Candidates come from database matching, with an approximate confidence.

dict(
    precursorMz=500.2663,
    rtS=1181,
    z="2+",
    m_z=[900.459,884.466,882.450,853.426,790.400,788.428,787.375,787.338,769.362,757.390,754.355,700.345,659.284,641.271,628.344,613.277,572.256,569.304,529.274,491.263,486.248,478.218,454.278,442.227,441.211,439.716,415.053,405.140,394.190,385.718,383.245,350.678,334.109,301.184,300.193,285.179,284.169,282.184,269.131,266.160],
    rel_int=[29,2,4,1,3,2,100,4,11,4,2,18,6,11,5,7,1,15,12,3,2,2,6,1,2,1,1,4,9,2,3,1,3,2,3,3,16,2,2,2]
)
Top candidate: VLSMDAVHK
Estimated probability: 0.99
Mods: none; Precursor error: -3.9 ppm; Explained intensity: 75%; Order taken from the database: none
Ions assigned:
284.169: y2+
383.245: y3+
454.278: y4+
569.304: y5+
700.345: y6+
350.678: y6++
787.375: y7+
394.190: y7++
900.459: y8+
300.193: b3+
853.426: b8+
266.160: y2-H2O+
769.362: y7-H2O+
882.450: y8-H2O+
442.227: y8-NH3++
282.184: b3-H2O+
491.263: p-H2O++
334.109: internal SMD

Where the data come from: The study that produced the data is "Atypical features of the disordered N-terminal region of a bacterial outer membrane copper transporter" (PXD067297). Organism: Caulobacter vibrioides NA1000. Sample conditions: strain: NA1000; medium: PYE. The peptides result from digestion with trypsin. Instrument for these spectra: timsTOF Pro.